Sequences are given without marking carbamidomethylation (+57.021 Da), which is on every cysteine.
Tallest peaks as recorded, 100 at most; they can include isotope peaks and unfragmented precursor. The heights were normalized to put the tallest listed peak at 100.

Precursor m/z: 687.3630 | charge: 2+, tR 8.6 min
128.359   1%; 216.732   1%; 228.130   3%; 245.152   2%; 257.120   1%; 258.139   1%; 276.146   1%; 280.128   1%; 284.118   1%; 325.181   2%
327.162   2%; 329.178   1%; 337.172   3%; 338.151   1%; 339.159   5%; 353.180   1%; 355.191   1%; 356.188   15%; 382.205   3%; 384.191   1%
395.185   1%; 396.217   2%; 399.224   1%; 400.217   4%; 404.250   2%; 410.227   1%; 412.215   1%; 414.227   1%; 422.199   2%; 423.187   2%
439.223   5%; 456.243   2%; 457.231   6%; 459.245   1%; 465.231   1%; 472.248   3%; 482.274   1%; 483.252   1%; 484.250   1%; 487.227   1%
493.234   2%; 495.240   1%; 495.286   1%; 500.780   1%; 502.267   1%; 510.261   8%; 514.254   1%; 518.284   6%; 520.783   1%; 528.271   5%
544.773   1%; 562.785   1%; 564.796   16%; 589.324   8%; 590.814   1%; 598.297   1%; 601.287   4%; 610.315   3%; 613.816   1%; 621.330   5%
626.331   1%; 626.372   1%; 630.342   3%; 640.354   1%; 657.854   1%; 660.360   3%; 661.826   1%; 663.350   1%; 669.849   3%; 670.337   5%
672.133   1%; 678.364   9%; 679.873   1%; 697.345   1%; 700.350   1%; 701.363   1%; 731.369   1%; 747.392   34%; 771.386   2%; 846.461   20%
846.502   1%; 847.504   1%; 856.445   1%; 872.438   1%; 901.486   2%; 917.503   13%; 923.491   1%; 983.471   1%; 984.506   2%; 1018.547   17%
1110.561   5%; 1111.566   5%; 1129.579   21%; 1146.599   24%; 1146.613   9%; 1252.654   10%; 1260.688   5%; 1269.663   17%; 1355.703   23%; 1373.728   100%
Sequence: NLQTAVSAANKEK
How sure: 0.99
Could also be: none in contention
Mods: none
Mass error: -14.3 ppm
Intensity explained: 64%
Bond coverage: 10 of 12
Identified fragments:
| m/z | ion |
|---|---|
| 1373.73 | prec |
| 747.39 | y7 |
| 1129.58 | y11-NH3 |
| 846.46 | y8 |
| 1018.55 | y10 |
| 564.80 | y11-H2O 2+ |
| 356.19 | b3 |
| 917.50 | y9 |
| 678.36 | prec-H2O 2+ |
| 1146.61 | y11 |
| 510.26 | b5-H2O |
| 589.32 | y5 |
| 518.28 | y4 |
| 457.23 | b4 |
| 439.22 | b4-H2O |
| 339.16 | b3-NH3 |
| 528.27 | b5 |
| 621.33 | y12-H2O 2+ |
| 400.22 | int QTAV |
| 610.32 | b6-NH3 |
| 630.34 | y12 2+ |
| 660.36 | y6 |
| 228.13 | b2 |
| 404.25 | y3 |
| 258.14 | y2-H2O |
| 459.25 | y9 2+ |
| 257.12 | int AAN |
| 697.35 | b7-NH3 |
| 500.78 | y10-H2O 2+ |
| 856.45 | b9 |
| 329.18 | int AVSA |

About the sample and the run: Proteins were digested with trypsin.